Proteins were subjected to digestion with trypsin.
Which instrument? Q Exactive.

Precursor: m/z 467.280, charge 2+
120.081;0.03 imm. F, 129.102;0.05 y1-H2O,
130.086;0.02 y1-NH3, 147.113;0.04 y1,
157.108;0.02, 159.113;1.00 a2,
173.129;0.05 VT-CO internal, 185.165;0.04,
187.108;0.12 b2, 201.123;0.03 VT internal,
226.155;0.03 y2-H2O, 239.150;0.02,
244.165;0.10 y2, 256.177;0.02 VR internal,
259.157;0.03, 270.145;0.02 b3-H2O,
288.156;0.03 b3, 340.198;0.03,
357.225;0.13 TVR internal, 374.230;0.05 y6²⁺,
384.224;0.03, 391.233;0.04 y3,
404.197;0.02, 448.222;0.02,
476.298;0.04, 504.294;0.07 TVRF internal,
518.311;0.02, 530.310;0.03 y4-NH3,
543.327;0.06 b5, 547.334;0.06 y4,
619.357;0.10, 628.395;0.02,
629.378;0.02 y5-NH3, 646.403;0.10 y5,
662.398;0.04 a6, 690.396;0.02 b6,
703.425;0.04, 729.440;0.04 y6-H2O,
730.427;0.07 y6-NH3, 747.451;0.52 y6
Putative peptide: SVTVRFPK, very strong, 99%
PTMs: none | Explained intensity: 87% | Bonds covered: 6 of 7 | Order taken from the database: S1-V2